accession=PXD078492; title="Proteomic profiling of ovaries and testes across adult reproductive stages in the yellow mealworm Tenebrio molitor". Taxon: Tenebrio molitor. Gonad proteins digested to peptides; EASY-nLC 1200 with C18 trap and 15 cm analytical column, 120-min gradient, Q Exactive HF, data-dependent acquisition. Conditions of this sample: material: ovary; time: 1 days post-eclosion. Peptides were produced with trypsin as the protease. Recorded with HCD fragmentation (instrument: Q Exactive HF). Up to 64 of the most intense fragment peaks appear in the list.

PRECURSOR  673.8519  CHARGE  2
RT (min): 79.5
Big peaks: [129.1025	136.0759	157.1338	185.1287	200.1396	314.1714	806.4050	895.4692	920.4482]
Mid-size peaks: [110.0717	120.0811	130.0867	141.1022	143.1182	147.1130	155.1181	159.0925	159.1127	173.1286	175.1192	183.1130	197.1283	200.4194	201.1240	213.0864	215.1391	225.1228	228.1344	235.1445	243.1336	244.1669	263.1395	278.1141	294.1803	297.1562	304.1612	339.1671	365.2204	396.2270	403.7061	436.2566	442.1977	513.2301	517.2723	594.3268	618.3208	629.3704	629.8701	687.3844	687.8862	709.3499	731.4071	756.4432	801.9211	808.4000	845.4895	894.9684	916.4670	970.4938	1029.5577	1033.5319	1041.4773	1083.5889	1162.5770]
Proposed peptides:
1) ALELNPDSAAAFK, firm, 99%
Modified residues: none
Molecular formula: C60H95N15O20
Calculated monoisotopic mass: 1345.6878 Da
Intensity explained: 57%
Bonds covered: 10 of 12
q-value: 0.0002
From protein: STI1 domain-containing protein (GEV33_003896, A0A8J6HP52)
Protein positions: 170-182
Taxon: Tenebrio molitor
Observed mass: 1345.689 Da
Residues whose order the peaks leave open: A1-L2, S8-A9
Annotation: 147.11 y1; 294.18 y2; 365.22 y3; 436.26 y4; 594.33 y6; 709.35 y7; 806.41 y8; 403.71 y8++; 920.45 y9; 1033.53 y10; 517.27 y10++; 1162.58 y11; 185.13 b2; 314.17 b3; 129.10 y1-H2O; 130.09 y1-NH3; 157.13 a2; 200.14 internal LN-CO; 213.09 internal PD; 215.14 internal LE-CO; 225.12 internal LE-H2O; 228.13 internal LN; 243.13 internal LE; 513.23 internal PDSAAA; 120.08 Imm-F